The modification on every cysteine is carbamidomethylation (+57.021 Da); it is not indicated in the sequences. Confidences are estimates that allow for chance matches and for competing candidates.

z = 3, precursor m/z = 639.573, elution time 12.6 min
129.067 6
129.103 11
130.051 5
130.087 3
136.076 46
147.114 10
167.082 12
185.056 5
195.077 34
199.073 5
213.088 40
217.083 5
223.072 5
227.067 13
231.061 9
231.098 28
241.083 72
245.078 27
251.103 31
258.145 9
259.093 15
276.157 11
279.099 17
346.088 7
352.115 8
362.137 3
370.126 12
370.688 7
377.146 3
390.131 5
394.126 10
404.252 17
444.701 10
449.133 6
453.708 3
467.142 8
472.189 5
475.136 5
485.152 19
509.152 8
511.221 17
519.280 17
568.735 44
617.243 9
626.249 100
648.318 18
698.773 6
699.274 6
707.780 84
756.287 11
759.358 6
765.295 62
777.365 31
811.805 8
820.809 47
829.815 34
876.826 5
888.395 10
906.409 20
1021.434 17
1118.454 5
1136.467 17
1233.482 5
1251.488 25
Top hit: EEEDYDDDEEEDKEK, probability 99%
Mods: none
Molecular formula: C76H109N17O41
Explained intensity: 85%
Protein match: Transcription initiation factor IIA subunit 1 (GTF2A1, P52655)
Position in protein: 287-301
Species: Homo sapiens
Peak labels:
129.10: y1-H2O
130.09: y1-NH3
136.08: imm Y
147.11: y1
217.08: ED-CO internal
227.07: ED-H2O internal
231.06: DD internal
231.10: a2
241.08: b2-H2O
245.08: ED internal
251.10: DY-CO internal
258.15: y2-H2O
259.09: b2
276.16: y2
279.10: DY internal
346.09: DDD internal
370.13: b3-H2O
394.13: DYD internal
404.25: y3
444.70: y7-H2O++
453.71: y7++
475.14: DDDE internal
485.15: b4-H2O
509.15: DYDD internal
511.22: y8++
519.28: y4
568.74: y9++
617.24: y10-H2O++
626.25: y10++
648.32: y5
698.77: y11-H2O++
699.27: y11-NH3++
707.78: y11++
756.29: y12-H2O++
759.36: y6-H2O
765.30: y12++
777.37: y6
820.81: y13-H2O++
829.82: y13++
888.40: y7-H2O
906.41: y7
1021.43: y8
1118.45: y9-H2O
1136.47: y9
1233.48: y10-H2O
1251.49: y10

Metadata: The sample was taken from Homo sapiens. MS2 fragmentation method: HCD.